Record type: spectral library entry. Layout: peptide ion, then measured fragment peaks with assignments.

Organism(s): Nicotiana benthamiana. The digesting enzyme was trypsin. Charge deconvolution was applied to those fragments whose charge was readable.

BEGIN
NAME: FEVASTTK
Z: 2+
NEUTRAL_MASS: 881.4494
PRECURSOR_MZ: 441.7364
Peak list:
101.071 Th, 12
102.055 Th, 20 <immonium E>
110.071 Th, 40
120.081 Th, 100 <immonium F>
129.102 Th, 47 <y_1-H2O+>
130.086 Th, 14 <y_1-NH3+>
136.076 Th, 35
143.118 Th, 34
147.113 Th, 36 <y_1+>
171.112 Th, 10
175.119 Th, 43
185.165 Th, 35
199.180 Th, 15
213.159 Th, 22
249.123 Th, 53 <a_2+>
258.145 Th, 47 <internal VAS>
272.172 Th, 68
277.119 Th, 31 <b_2+>
335.667 Th, 11
413.263 Th, 34
425.251 Th, 11
432.241 Th, 11
436.241 Th, 10 <y_4+>
468.293 Th, 20
507.277 Th, 22 <y_5+>
541.271 Th, 19
597.335 Th, 36
606.346 Th, 67 <y_6+>
645.358 Th, 20
656.286 Th, 21
670.319 Th, 18
711.368 Th, 30
735.388 Th, 27 <y_7+>
744.427 Th, 13
768.366 Th, 17
768.443 Th, 40
864.464 Th, 15
882.475 Th, 27
1015.561 Th, 13
1113.614 Th, 33
END
Match probability: 90%

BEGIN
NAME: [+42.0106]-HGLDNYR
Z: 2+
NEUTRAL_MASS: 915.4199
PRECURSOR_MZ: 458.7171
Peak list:
102.055 Th, 9
110.071 Th, 7 <immonium H>
112.087 Th, 7 <immonium R-NH3>
114.066 Th, 7
120.081 Th, 9
129.102 Th, 17
136.076 Th, 18 <immonium Y>
143.118 Th, 7
147.113 Th, 15
152.082 Th, 38 <a_1+>
158.092 Th, 20 <y_1-NH3+>
173.128 Th, 22
175.119 Th, 100 <y_1+>
177.102 Th, 9
185.165 Th, 18
197.128 Th, 21
199.180 Th, 8
201.087 Th, 10
201.123 Th, 7
213.160 Th, 22
215.139 Th, 25
229.129 Th, 64
258.145 Th, 7
275.171 Th, 8
284.197 Th, 7
423.271 Th, 8
441.281 Th, 39
452.225 Th, 13 <y_3+>
475.287 Th, 22
550.229 Th, 7 <y_4-NH3+>
604.329 Th, 15
675.367 Th, 34
680.336 Th, 13 <y_5+>
689.357 Th, 32
713.290 Th, 8
717.351 Th, 19
737.356 Th, 45 <y_6+>
747.397 Th, 9
898.415 Th, 94
916.425 Th, 56 <prec+>
END
Match probability: 90%